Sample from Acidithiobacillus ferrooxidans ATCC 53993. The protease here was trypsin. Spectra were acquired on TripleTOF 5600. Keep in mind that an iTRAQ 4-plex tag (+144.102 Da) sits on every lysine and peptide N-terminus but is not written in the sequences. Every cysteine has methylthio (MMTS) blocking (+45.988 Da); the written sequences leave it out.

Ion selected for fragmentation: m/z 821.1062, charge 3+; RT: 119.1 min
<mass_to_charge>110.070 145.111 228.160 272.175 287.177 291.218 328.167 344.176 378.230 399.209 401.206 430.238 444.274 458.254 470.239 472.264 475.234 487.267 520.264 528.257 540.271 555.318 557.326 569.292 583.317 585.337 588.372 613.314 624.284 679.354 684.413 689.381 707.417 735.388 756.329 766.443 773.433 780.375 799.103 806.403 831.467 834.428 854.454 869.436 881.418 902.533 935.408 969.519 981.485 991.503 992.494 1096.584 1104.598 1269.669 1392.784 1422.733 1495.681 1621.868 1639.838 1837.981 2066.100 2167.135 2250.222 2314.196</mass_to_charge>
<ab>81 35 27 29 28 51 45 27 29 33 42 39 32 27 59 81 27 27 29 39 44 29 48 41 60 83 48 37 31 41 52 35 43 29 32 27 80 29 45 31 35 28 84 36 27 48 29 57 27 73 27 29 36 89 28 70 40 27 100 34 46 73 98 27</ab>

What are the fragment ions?
272.175: y2 | 854.454: y7 | 991.503: y8 | 1104.598: y9 | 1422.733: y12 | 472.264: b4 | 585.337: b5 | 684.413: b6 | 831.467: b7 | 902.533: b8 | 1096.584: b10 | 679.354: b12^2+ | 869.436: b15-17^2+ | 110.070: immonium H

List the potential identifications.
QGAALVFAHGFNIHFGQIHPR
Estimated confidence: 99%

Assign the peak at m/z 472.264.
The signal at m/z 472.264 corresponds to b4, namely the first 4 residues (QGAA), charge 1+.